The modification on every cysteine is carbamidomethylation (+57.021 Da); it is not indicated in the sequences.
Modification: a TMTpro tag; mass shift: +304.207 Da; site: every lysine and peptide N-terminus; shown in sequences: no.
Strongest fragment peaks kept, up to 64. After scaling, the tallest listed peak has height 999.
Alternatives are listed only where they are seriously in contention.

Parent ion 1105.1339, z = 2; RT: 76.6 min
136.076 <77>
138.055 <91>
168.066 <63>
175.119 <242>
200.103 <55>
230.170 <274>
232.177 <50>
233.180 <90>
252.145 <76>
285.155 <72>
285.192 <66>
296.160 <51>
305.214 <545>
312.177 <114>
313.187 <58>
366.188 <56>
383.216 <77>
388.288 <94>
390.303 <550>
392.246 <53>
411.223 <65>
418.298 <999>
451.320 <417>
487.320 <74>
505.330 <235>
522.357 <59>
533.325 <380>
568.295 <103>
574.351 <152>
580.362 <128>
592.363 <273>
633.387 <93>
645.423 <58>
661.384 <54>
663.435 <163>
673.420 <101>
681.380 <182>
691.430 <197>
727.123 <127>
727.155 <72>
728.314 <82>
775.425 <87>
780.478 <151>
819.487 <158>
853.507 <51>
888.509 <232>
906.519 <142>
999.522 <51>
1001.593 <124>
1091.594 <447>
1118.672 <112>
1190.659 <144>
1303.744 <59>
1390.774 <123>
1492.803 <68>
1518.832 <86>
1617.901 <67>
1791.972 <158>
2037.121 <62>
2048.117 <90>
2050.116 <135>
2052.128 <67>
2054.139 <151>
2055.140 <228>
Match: ISSVQSIVPALEIANAHR (confidence 99%)
Modifications: only the fixed ones
Theoretical neutral mass: 2208.2551 Da
Intensity explained: 61%
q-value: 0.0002
Measured neutral mass: 2208.253 Da
Assignments: 175.119 is y1, 305.214 is whole tag, 312.177 is y2, 366.188 is y3-NH3, 383.216 is y3, 390.303 is a1, 411.223 is int. PALE, 418.298 is b1, 487.320 is b2-H2O, 505.330 is b2, 568.295 is y5, 574.351 is b3-H2O, 592.363 is b3, 663.435 is a4, 673.420 is b4-H2O, 681.380 is y6, 691.430 is b4, 819.487 is b5, 888.509 is b6-H2O, 906.519 is b6, 1001.593 is b7-H2O, 1091.594 is y10, 1118.672 is b8, 1190.659 is y11, 1303.744 is y12, 1390.774 is y13, 1518.832 is y14, 1617.901 is y15, 1791.972 is y17

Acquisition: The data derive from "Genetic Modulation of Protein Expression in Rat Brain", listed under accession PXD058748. The biological material was derived from Rattus norvegicus. Proteins were digested with trypsin. Fragment spectra were generated by HCD and measured on Orbitrap Fusion.